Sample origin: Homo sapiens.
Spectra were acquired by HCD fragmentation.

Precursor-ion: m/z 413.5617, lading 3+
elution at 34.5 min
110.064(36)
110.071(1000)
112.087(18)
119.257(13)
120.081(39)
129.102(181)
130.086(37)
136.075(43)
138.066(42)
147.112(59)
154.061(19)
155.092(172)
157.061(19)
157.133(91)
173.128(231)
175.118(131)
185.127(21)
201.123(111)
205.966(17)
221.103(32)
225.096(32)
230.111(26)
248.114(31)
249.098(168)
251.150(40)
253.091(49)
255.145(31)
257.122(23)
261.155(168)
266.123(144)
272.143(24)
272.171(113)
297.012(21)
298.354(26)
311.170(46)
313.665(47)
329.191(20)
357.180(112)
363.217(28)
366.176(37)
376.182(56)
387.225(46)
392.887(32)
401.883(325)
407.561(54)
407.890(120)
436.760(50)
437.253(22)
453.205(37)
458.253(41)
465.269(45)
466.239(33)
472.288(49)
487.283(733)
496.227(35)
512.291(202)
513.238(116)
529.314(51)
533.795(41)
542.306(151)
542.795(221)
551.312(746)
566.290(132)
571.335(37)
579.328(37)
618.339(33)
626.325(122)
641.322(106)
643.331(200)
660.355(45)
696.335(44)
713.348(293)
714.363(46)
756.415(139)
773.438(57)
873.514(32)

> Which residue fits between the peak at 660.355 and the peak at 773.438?
Gap 113.083: leucine or isoleucine (L/I), residue mass 113.084.

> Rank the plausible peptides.
HQTVLMTRPR
Certainty: almost certain

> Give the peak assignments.
110.07 imm(H); 551.31 y9 2+; 487.28 y8 2+; 173.13 TV-CO internal; 542.80 y9-NH3 2+; 512.29 y4-NH3; 643.33 y5-NH3; 249.10 b2-NH3; 542.31 y9-H2O 2+; 266.12 b2; 756.42 y6-NH3; 175.12 y1; 407.89 precursor-NH3 3+; 272.17 y2; 201.12 TV internal; 773.44 y6; 407.56 precursor-H2O 3+; 529.31 y4; 436.76 y7 2+; 387.23 y6 2+; 660.36 y5; 579.33 b5; 466.24 b4; 248.11 b2-H2O; 255.15 y2-NH3; 230.11 QT internal; 112.09 imm(R-NH3)

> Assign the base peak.
m/z 110.071 is labelled imm(H), which refers to the immonium ion of histidine.

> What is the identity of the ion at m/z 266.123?
That's b2 at m/z 266.123, in other words the first 2 residues (HQ), charge 1+.